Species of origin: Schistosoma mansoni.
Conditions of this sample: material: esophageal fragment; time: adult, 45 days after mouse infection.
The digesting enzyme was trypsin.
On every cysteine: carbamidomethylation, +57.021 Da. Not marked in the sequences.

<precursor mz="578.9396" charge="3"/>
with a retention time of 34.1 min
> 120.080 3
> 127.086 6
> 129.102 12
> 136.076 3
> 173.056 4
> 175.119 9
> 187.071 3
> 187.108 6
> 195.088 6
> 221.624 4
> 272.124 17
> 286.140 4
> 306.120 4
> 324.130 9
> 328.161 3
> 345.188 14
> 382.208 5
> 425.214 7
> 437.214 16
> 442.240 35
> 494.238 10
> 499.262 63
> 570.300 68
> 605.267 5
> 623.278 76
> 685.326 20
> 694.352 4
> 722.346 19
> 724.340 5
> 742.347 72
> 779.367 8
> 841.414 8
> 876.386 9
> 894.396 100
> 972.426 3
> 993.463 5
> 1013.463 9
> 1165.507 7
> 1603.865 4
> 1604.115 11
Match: HGELGEVGDVGDAGPP(+15.99)GR
Confidence in the match: fair
Measured neutral mass: 1733.797 Da
Fragment assignments: 173.056 is internal GD, 175.119 is y1, 187.071 is internal GE, 195.088 is b2, 221.624 is y4^2+, 272.124 is internal VGD, 286.140 is internal GEV, 306.120 is b3-H2O, 324.130 is b3, 328.161 is y3-NH3, 345.188 is y3, 425.214 is y4-NH3, 437.214 is b4, 442.240 is y4, 494.238 is b5, 499.262 is y5, 570.300 is y6, 605.267 is b6-H2O, 623.278 is b6, 685.326 is y7, 694.352 is a7, 722.346 is b7, 724.340 is y8-H2O, 742.347 is y8, 779.367 is b8, 841.414 is y9, 876.386 is b9-H2O, 894.396 is b9, 993.463 is b10, 1013.463 is y11, 1165.507 is b12